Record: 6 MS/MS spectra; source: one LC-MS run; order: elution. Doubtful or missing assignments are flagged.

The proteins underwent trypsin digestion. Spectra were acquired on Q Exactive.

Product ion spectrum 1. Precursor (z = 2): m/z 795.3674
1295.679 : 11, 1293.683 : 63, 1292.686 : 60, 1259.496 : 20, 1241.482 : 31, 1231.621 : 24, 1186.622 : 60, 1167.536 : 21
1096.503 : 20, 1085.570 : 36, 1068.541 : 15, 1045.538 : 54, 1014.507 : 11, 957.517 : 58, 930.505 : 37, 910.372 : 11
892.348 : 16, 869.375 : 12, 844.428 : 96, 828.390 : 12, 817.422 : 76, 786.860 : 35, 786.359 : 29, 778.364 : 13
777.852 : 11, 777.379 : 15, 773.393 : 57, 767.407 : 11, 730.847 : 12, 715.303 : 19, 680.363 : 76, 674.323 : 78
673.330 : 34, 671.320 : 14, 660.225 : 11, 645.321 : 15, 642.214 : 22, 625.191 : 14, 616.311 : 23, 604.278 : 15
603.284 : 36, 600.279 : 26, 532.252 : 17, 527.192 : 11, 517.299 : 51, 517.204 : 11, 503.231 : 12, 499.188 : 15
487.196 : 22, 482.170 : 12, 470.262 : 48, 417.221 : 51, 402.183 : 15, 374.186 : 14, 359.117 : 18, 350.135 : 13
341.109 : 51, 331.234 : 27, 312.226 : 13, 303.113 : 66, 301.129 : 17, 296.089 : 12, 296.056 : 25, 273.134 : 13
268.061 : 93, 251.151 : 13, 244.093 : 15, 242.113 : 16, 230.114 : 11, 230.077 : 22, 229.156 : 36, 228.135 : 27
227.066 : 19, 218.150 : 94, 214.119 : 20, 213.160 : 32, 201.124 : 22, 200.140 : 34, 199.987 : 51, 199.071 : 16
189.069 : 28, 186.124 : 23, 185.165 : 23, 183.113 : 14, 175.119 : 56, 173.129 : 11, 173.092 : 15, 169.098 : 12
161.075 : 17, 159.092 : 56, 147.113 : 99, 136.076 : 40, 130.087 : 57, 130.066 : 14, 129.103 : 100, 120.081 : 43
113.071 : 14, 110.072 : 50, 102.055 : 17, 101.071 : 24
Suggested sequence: EN[Deamidated]NWDLHYGEIAK
Conf.: 0.70
Other possibilities: ENN[Deamidated]WDLHYGEIAK 0.25
Same sequence; the site is what is uncertain.
Ions assigned for the leading candidate:
102.055 → a1+
110.072 → imm. H
129.103 → y1-H2O+
130.087 → y1-NH3+
136.076 → imm. Y
147.113 → y1+
159.092 → imm. W
200.140 → y2-H2O+
201.124 → y2-NH3+
218.150 → y2+
227.066 → b2-H2O+
331.234 → y3+
341.109 → b3-H2O+
350.135 → int YGE
359.117 → b3+
487.196 → int HYGE
517.299 → y5+
527.192 → b4-H2O+
616.311 → y10++
642.214 → b5-H2O+
660.225 → b5+
673.330 → y11++
680.363 → y6+
730.847 → y12++
786.359 → precursor-H2O++
786.860 → precursor-NH3++
817.422 → y7+
910.372 → b7+
930.505 → y8+
1045.538 → y9+
1231.621 → y10+
1241.482 → b10-H2O+
1259.496 → b10+

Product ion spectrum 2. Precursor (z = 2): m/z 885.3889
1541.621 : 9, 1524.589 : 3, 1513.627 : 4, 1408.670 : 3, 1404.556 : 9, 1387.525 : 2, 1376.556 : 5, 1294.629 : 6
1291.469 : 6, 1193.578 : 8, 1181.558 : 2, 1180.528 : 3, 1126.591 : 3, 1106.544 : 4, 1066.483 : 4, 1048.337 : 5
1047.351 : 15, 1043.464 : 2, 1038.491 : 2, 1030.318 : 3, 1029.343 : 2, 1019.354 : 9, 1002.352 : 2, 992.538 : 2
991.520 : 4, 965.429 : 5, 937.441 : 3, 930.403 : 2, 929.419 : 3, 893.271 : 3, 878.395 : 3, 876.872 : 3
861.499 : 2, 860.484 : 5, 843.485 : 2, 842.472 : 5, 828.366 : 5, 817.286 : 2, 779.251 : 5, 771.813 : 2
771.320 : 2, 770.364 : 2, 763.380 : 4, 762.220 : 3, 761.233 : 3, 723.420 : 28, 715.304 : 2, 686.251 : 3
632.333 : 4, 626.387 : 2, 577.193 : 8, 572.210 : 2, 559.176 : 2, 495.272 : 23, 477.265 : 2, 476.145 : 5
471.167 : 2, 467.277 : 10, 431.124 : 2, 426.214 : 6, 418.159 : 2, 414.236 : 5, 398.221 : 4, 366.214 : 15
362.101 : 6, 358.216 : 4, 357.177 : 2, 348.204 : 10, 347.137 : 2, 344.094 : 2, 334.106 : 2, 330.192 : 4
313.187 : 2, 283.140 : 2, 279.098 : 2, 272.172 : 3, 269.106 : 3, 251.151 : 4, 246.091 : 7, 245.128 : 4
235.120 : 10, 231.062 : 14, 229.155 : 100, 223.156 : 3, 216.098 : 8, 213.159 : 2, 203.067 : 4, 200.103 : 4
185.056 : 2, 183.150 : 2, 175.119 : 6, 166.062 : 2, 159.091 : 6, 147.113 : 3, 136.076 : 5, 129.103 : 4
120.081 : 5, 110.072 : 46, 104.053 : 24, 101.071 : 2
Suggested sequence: DDMNTSDMHPFIHPL
Conf.: 0.99
Other possibilities: none found
Modified residues: none | Bonds covered: 11 of 14
Ions assigned:
104.053 → imm. M
110.072 → imm. H
120.081 → imm. F
203.067 → a2+
216.098 → int NT
223.156 → int IH-CO
229.155 → y2+
231.062 → b2+
235.120 → int HP
245.128 → int PF
246.091 → int MN
251.151 → int IH
269.106 → int MH
334.106 → a3+
344.094 → b3-H2O+
347.137 → int MNT
348.204 → y3-H2O+
358.216 → int PFI
362.101 → b3+
366.214 → y3+
398.221 → int FIH
418.159 → int NTSD
471.167 → int SDMH
476.145 → b4+
495.272 → int HPFI
577.193 → b5+
723.420 → y6+
762.220 → b7-NH3+
770.364 → y13++
779.251 → b7+
860.484 → y7+
876.872 → precursor-NH3++
893.271 → b8-NH3+
991.520 → y8+
1019.354 → a9+
1029.343 → b9-H2O+
1030.318 → b9-NH3+
1047.351 → b9+
1106.544 → y9+
1193.578 → y10+
1291.469 → b11+
1294.629 → y11+
1376.556 → a12+
1387.525 → b12-NH3+
1404.556 → b12+
1408.670 → y12+
1513.627 → a13+
1524.589 → b13-NH3+
1541.621 → b13+

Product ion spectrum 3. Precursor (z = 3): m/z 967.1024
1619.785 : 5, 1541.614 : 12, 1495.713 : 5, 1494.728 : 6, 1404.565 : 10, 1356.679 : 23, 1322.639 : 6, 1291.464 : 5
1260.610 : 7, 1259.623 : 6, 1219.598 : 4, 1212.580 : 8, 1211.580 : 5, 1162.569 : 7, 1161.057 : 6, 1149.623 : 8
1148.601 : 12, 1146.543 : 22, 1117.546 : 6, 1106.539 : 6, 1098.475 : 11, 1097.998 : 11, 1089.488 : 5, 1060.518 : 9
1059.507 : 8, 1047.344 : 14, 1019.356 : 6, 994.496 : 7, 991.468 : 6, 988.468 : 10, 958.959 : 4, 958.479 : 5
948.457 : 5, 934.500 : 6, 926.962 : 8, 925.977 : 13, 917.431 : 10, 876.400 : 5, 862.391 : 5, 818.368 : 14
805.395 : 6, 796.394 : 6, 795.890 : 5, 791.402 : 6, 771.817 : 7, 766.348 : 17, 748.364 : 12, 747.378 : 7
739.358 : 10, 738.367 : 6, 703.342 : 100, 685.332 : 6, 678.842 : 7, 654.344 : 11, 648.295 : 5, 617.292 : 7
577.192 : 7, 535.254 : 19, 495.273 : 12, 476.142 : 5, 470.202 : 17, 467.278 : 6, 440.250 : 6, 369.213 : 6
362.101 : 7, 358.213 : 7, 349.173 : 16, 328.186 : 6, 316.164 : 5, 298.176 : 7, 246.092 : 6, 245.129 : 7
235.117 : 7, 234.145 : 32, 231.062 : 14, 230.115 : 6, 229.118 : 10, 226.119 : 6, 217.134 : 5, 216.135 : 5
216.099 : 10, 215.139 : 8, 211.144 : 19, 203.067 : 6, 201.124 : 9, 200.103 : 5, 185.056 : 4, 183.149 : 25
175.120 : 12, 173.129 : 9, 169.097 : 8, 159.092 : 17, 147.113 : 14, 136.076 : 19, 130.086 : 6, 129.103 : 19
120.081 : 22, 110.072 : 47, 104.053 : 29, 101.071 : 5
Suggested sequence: DDMNTSDMHPFIHPLSAAVDPAWDSK picked at isotope +2
Conf.: 0.99
Other possibilities: none found
Modified residues: none | Bonds covered: 21 of 25
Ions assigned:
104.053 → imm. M
110.072 → imm. H
120.081 → imm. F
129.103 → y1-H2O+
130.086 → y1-NH3+
147.113 → y1+
159.092 → imm. W
169.097 → int PA
173.129 → int LS-CO
183.149 → int PL-CO
201.124 → int LS
203.067 → a2+
211.144 → int PL
216.099 → int NT
216.135 → y2-H2O+
217.134 → int PF-CO
230.115 → int SAA
231.062 → b2+
234.145 → y2+
235.117 → int HP
245.129 → int PF
246.092 → int MN
298.176 → int PLS
349.173 → y3+
358.213 → int PFI
362.101 → b3+
369.213 → int PLSA
440.250 → int PLSAA
470.202 → int DPAW
476.142 → b4+
495.273 → int HPFI
535.254 → y4+
577.192 → b5+
678.842 → y13++
685.332 → y6-H2O+
703.342 → y6+
738.367 → y14-H2O++
747.378 → y14++
818.368 → y7+
917.431 → y8+
925.977 → y17++
988.468 → y9+
994.496 → y18++
1019.356 → a9+
1047.344 → b9+
1059.507 → y10+
1060.518 → y10+ isotope
1117.546 → y20++
1146.543 → y11+
1161.057 → y21++
1211.580 → y22++
1259.623 → y12+
1291.464 → b11+
1356.679 → y13+
1404.565 → b12+
1541.614 → b13+

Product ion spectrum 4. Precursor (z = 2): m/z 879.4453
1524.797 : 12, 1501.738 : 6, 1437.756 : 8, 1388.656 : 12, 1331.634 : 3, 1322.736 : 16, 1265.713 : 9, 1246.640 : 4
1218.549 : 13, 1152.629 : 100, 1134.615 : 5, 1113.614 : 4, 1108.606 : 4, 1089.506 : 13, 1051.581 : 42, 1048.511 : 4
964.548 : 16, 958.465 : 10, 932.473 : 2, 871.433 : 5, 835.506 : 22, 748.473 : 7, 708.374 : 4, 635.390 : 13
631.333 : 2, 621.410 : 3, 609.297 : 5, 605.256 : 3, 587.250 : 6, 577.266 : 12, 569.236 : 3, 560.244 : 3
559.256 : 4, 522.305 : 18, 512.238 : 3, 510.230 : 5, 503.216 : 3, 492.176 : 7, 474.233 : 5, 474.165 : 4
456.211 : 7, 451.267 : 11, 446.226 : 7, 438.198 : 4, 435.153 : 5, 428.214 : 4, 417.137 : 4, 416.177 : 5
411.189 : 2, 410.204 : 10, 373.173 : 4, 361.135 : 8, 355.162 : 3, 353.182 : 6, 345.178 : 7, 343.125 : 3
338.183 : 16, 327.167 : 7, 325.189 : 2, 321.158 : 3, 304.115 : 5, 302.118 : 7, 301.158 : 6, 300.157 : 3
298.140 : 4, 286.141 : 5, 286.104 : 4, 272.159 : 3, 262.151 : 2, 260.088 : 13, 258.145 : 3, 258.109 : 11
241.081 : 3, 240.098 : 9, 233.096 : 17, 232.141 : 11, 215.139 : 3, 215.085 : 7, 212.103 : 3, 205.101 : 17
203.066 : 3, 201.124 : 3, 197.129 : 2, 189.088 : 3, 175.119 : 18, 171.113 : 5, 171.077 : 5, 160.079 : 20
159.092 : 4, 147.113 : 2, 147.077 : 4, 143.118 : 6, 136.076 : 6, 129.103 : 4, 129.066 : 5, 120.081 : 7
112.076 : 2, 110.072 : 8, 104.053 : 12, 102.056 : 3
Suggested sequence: MTSDGITSESLLAIYR picked at isotope +1
Conf.: 0.99
Other possibilities: none found
Modified residues: none | Bonds covered: 14 of 15
Ions assigned:
102.056 → imm. E
104.053 → imm. M
136.076 → imm. Y
143.118 → int GI-CO
171.077 → int TS-H2O
171.113 → int GI
175.119 → y1+
189.088 → int TS
197.129 → int IT-H2O
201.124 → int SL
203.066 → int SD
205.101 → a2+
215.085 → b2-H2O+
215.139 → int IT
233.096 → b2+
260.088 → int SDG
272.159 → int GIT
286.104 → int TSD-H2O
286.141 → int DGI
302.118 → b3-H2O+
304.115 → int TSD
321.158 → y2-NH3+
338.183 → y2+
361.135 → int TSDG
373.173 → int SDGI
435.153 → b4+
451.267 → y3+
474.165 → b5-H2O+
492.176 → b5+
522.305 → y4+
577.266 → a6+
587.250 → b6-H2O+
605.256 → b6+
635.390 → y5+
748.473 → y6+
835.506 → y7+
964.548 → y8+
1051.581 → y9+
1134.615 → y10-H2O+
1152.629 → y10+
1265.713 → y11+
1322.736 → y12+
1437.756 → y13+
1524.797 → y14+

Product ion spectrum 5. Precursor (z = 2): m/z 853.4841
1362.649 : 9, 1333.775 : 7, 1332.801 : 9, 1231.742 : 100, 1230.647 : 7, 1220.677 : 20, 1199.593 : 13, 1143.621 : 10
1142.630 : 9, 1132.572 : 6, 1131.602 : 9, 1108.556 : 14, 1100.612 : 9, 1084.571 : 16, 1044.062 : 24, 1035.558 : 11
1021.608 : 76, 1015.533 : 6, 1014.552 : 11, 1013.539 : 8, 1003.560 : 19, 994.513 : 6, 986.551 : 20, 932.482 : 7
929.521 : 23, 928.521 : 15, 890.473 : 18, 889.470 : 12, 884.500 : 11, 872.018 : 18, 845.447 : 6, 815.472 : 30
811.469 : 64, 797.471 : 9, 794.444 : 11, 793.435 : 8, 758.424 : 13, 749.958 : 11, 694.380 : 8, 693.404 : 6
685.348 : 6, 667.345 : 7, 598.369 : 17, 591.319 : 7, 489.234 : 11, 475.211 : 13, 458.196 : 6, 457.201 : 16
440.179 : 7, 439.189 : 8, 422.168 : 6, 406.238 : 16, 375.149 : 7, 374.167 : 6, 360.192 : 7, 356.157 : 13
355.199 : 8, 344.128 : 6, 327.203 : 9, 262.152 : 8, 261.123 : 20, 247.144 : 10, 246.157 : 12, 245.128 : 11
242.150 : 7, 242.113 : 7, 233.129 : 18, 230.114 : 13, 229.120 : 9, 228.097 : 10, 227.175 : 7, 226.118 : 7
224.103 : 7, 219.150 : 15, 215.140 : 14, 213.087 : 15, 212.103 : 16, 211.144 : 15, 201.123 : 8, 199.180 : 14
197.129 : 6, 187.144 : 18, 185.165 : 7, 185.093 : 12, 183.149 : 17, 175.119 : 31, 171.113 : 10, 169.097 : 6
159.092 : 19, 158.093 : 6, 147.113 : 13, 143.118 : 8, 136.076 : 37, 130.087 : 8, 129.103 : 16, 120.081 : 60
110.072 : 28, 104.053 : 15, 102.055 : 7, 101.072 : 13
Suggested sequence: SGTQTPLPIPPLLESR
Conf.: 0.90
Other possibilities: none found
Modified residues: none | Bonds covered: 6 of 15
Ions assigned:
101.072 → imm. Q
102.055 → imm. E
158.093 → y1-NH3+
175.119 → y1+
228.097 → b3-H2O+
245.128 → y2-NH3+
262.152 → y2+
356.157 → b4-H2O+
374.167 → b4+
457.201 → b5-H2O+
475.211 → b5+
667.345 → b7-H2O+
685.348 → b7+
794.444 → y7-NH3+
811.469 → y7+
1021.608 → y9+
1231.742 → y11+
1332.801 → y12+

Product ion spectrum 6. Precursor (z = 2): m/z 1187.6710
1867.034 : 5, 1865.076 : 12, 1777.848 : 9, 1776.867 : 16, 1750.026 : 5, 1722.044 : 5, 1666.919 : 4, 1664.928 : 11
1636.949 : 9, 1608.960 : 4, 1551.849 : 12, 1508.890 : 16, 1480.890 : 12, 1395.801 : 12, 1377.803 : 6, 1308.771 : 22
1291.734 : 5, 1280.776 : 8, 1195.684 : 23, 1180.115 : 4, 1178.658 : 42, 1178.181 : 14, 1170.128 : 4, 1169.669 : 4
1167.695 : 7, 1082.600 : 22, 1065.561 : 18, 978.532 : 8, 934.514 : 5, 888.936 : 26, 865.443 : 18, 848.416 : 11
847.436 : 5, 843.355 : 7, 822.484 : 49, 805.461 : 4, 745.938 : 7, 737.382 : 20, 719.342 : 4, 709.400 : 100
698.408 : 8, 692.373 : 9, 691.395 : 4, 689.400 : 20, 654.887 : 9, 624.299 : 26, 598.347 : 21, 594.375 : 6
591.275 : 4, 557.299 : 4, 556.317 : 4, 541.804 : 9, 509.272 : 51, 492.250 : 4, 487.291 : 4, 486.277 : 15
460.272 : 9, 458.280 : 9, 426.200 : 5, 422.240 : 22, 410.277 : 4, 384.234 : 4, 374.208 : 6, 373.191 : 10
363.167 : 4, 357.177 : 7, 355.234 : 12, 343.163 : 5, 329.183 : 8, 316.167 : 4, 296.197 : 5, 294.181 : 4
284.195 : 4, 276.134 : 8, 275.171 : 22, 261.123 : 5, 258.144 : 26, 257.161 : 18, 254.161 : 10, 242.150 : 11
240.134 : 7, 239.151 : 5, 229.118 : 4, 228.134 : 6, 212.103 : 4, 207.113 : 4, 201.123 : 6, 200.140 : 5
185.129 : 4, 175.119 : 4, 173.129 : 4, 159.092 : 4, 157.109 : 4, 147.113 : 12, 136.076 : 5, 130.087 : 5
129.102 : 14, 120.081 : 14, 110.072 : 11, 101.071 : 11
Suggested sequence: RPQVLDIPYLLSIQLDSFQK picked at isotope +1
Conf.: 0.99
Other possibilities: none found
Modified residues: none | Bonds covered: 15 of 19
Ions assigned:
101.071 → imm. Q
120.081 → imm. F
129.102 → y1-H2O+
130.087 → y1-NH3+
136.076 → imm. Y
147.113 → y1+
173.129 → int LS-CO
200.140 → int QV-CO
201.123 → int LS
228.134 → int QV
229.118 → int LD
242.150 → int IQ
254.161 → b2+
257.161 → y2-H2O+
258.144 → y2-NH3+
261.123 → int PY
275.171 → y2+
276.134 → int FQ
329.183 → int SIQ
355.234 → int IQL
357.177 → int QLD
363.167 → int SFQ
374.208 → int IPY
422.240 → y3+
487.291 → int IPYL
492.250 → y4-NH3+
509.272 → y4+
594.375 → b5+
598.347 → b10++
624.299 → y5+
654.887 → b11++
689.400 → b12-H2O++
691.395 → b6-H2O+
692.373 → b6-NH3+
698.408 → b12++
709.400 → b6+
737.382 → y6+
745.938 → b13-H2O++
805.461 → b7-NH3+
822.484 → b7+
847.436 → y7-H2O+
848.416 → y7-NH3+
865.443 → y7+
978.532 → y8+
1065.561 → y9+
1082.600 → b9+
1167.695 → a10+
1195.684 → b10+
1280.776 → a11+
1291.734 → y11+
1308.771 → b11+
1377.803 → b12-H2O+
1395.801 → b12+
1480.890 → a13+
1508.890 → b13+
1551.849 → y13+
1608.960 → a14+
1636.949 → b14+
1664.928 → y14+
1722.044 → a15+
1750.026 → b15+